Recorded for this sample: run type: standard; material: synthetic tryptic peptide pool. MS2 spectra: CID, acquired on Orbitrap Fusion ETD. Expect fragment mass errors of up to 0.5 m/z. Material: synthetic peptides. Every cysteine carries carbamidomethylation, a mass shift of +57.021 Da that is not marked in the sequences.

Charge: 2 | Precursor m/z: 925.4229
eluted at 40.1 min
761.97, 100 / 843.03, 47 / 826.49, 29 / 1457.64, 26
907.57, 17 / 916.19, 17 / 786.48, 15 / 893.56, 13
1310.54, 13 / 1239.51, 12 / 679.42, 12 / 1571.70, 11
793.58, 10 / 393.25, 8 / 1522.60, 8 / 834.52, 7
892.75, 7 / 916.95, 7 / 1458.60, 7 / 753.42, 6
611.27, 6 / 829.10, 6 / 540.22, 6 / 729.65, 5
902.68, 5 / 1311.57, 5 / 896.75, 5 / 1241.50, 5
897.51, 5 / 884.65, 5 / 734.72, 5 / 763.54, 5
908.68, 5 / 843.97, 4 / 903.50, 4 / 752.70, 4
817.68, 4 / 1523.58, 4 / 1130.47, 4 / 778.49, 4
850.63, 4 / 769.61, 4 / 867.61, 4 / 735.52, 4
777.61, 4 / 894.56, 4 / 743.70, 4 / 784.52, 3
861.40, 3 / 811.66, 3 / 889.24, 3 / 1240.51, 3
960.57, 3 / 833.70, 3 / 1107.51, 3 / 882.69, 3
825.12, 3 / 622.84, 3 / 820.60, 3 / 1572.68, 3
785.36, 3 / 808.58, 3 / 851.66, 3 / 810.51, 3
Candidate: VVEPGEQEHSFAFNIM(ox) [confident, 99%]
Modified residues: oxidation on M16
Backbone bonds with an ion: 6 of 15
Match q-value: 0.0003
Measured neutral mass: 1848.831 Da
Termini: one end was not made by the enzyme
Annotation: y13++ 761.97; b15++ 843.03; y14++ 826.49; b13 1457.64; prec-H2O++ 916.19; b14++ 786.48; b12 1310.54; y10 or b11 1239.51; b14 1571.70; y3 393.25; y13 1522.60; b13 isotope 1458.60; y4 540.22; b12 isotope 1311.57; y13 isotope 1523.58; b14 isotope 1572.68